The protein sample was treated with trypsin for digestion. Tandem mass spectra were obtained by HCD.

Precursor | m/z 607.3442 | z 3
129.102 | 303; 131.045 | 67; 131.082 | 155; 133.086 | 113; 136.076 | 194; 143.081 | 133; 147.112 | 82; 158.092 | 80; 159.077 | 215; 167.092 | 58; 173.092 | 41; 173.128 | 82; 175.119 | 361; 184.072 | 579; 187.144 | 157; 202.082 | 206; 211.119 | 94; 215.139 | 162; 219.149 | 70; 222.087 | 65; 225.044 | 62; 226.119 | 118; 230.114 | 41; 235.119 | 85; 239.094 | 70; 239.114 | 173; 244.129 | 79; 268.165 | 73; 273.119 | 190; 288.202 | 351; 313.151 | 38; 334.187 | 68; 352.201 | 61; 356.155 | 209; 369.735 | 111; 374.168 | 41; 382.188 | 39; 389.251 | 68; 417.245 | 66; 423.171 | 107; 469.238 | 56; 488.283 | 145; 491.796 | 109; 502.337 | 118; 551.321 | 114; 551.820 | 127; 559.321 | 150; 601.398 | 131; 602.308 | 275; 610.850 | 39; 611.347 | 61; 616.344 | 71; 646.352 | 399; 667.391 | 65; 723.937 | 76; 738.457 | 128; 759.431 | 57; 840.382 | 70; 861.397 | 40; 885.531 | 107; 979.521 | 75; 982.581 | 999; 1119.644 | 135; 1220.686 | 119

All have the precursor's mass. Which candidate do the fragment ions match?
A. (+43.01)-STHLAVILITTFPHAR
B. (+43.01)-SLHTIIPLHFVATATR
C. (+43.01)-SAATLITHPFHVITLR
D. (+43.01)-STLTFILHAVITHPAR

Selected: C, (+43.01)-SAATLITHPFHVITLR. Matched ions (b and y): 2 for A, 3 for B, 19 for C and 2 for D.

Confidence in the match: 99%
Assignments:
b1	131.045
AA internal	143.081
y1-NH3	158.092
AT internal	173.092
y1	175.119
b2-H2O	184.072
TL-CO internal	187.144
b2	202.082
TH-CO internal	211.119
TL internal	215.139
AAT-H2O internal	226.119
HP internal	235.119
TH internal	239.114
AAT internal	244.129
b3	273.119
y2	288.202
b4-H2O	356.155
y6++	369.735
b4	374.168
HPF internal	382.188
y3	389.251
b5-H2O	469.238
y8++	491.796
y4	502.337
y9-H2O++	551.321
y9-H2O++ 13C	551.820
y5	601.398
y10++	610.850
y11++	667.391
y12++	723.937
y6	738.457
y7	885.531
y8	982.581
y9	1119.644
y10	1220.686